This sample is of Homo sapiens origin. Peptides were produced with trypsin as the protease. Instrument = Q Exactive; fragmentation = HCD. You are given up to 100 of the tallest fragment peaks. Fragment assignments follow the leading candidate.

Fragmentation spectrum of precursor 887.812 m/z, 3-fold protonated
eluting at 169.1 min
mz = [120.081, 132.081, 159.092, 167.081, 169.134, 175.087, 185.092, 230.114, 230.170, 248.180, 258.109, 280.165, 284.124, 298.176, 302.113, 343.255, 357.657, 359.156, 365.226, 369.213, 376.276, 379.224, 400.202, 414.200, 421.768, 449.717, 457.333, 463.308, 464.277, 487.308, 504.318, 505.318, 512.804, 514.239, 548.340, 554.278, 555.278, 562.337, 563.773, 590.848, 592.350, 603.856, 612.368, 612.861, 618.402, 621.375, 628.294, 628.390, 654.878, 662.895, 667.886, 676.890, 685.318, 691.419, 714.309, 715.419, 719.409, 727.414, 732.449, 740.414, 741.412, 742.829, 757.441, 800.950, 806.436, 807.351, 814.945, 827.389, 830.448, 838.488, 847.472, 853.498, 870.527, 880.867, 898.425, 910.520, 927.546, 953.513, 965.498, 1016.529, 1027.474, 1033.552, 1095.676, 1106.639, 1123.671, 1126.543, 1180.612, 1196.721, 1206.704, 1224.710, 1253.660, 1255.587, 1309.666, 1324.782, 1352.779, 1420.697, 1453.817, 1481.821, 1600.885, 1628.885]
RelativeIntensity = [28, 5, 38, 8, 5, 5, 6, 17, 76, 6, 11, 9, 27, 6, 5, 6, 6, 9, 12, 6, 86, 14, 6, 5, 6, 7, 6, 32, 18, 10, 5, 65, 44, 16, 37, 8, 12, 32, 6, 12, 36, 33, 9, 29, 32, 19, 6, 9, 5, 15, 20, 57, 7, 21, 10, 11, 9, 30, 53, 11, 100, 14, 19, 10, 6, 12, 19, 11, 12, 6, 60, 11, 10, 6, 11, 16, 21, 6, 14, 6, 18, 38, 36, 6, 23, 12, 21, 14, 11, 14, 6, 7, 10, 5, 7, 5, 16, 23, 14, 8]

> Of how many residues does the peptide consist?
18 residues in total.

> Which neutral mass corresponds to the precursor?
Mass (neutral) 2660.414 Da, computed as (m/z − 1.00728) × 3.

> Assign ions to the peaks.
376.276 is y1 +K[TMT6plex], 505.318 is y2 +E, 618.402 is y3 +L, 732.449 is y4 +N, 847.472 is y5 +D, 1033.552 is y6 +W, 1180.612 is y7 +F, 1309.666 is y8 +E, 343.255 is b1 +[TMT6plex]-L, 757.441 is b4 +REQ[Deamidated], 379.224 is b4^2, 870.527 is b5 +L, 927.546 is b6 +G, 464.277 is b6^2, 512.804 is b7^2 +P, 1123.671 is b8 +V, 562.337 is b8^2, 1224.710 is b9 +T, 612.861 is b9^2, 1352.779 is b10 +Q, 676.890 is b10^2, 1481.821 is b11 +E, 741.412 is b11^2, 1628.885 is b12 +F, 814.945 is b12^2, 965.498 is b14^2 +WD, 487.308 is y2-H2O, 715.419 is y4-NH3, 830.448 is y5-NH3, 1016.529 is y6-NH3, 1420.697 is y9-NH3, 740.414 is b4-NH3, 853.498 is b5-NH3, 910.520 is b6-NH3, 1106.639 is b8-NH3, 1206.704 is b9-H2O, 603.856 is b9-H2O^2, 667.886 is b10-H2O^2, 806.436 is b12-NH3^2, 1095.676 is a8, 1196.721 is a9, 1324.782 is a10, 1453.817 is a11, 1600.885 is a12, 230.114 is internal TQ, 258.109 is internal QE, 280.165 is internal PVT-H2O, 298.176 is internal PVT, 302.113 is internal WD, 359.156 is internal TQE, 555.278 is internal PVTQE, 120.081 is immonium F, 159.092 is immonium W, 230.170 is tag ion

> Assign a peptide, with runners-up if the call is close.
[TMT6plex]-LREQ[Deamidated]LGPVTQEFWDNLEK[TMT6plex] [98%]

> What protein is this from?
Apolipoprotein A-I (APOA1, P02647), residues 84 to 101.

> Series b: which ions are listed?
b1, b4, b5, b6, b7, b8, b9, b10, b11, b12 and b14.

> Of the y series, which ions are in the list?
y1, y2, y3, y4, y5, y6, y7 and y8.